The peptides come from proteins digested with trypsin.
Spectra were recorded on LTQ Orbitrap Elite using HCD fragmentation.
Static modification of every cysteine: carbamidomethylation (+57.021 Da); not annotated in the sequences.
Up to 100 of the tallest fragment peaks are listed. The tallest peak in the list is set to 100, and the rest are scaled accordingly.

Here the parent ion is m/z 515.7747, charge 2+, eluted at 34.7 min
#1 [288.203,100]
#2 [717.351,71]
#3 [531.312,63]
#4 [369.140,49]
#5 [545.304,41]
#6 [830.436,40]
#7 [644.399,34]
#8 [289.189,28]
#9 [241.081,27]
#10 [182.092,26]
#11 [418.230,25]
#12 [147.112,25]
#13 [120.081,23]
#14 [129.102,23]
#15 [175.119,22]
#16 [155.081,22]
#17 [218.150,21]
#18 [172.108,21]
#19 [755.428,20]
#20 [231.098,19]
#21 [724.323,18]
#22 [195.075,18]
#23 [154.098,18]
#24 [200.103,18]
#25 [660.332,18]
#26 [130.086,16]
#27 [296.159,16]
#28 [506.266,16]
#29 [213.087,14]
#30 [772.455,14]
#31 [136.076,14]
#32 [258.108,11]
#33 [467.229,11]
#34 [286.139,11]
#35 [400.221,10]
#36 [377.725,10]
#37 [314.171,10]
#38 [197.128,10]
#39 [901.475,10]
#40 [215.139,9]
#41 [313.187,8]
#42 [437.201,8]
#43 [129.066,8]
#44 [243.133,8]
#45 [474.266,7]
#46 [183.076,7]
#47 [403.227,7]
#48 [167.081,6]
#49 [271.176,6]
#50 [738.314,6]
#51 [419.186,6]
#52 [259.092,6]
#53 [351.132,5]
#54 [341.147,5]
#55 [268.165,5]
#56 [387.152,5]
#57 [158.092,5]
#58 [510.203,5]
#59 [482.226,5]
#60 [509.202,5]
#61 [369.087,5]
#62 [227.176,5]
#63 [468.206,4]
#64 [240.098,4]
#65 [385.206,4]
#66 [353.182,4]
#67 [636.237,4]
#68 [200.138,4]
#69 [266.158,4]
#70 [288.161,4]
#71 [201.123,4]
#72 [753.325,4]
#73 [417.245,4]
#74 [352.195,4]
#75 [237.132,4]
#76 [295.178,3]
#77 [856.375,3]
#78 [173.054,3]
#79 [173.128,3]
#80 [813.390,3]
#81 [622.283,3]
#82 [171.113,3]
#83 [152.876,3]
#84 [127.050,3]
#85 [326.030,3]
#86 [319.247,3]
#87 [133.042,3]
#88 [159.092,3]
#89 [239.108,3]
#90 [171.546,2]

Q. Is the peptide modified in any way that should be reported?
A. Nope.

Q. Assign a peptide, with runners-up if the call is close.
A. EEQILEAAK
Match confidence: 0.99

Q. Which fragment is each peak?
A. 147.112 = y1; 218.150 = y2; 289.189 = y3; 418.230 = y4; 531.312 = y5; 266.158 = y5^2; 644.399 = y6; 772.455 = y7; 259.092 = b2; 387.152 = b3; 813.390 = b7; 129.102 = y1-H2O; 130.086 = y1-NH3; 200.138 = y2-H2O; 201.123 = y2-NH3; 271.176 = y3-H2O; 400.221 = y4-H2O; 755.428 = y7-NH3; 377.725 = y7-H2O^2; 241.081 = b2-H2O; 369.140 = b3-H2O; 482.226 = b4-H2O; 231.098 = a2; 296.159 = int LEA-H2O; 314.171 = int LEA; 385.206 = int LEAA

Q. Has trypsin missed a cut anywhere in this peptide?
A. The peptide contains none.

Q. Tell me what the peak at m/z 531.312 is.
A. The ion observed at m/z 531.312 is y5. It represents the last 5 residues (LEAAK), charge 1+.